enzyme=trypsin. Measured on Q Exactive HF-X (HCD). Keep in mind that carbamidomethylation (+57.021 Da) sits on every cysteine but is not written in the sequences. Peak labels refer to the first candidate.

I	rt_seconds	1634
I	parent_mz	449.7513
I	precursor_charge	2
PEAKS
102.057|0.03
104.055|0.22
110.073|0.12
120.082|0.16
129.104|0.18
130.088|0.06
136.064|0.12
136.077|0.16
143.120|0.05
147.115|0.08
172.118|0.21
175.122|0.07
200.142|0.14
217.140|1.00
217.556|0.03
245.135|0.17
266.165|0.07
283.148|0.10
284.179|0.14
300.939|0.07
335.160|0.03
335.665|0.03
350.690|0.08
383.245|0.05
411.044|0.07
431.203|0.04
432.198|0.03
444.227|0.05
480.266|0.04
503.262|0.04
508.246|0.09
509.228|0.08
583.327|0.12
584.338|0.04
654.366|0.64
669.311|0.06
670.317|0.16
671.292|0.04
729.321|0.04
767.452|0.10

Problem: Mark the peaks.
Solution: 102.057 = imm E, 104.055 = imm M, 110.073 = imm H, 129.104 = y1-H2O, 130.088 = y1-NH3, 147.115 = y1, 217.140 = a2, 245.135 = b2, 266.165 = y2-H2O, 284.179 = y2, 383.245 = y3, 583.327 = y5, 654.366 = y6, 767.452 = y7

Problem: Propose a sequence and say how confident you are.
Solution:
1. MIAAEVHK [99%]

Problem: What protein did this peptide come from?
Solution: ABC transporter ATP-binding protein (RAK27_06180, A0AAW9K146, Carnobacterium maltaromaticum), residues 185 to 192.

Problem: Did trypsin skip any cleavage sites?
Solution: None.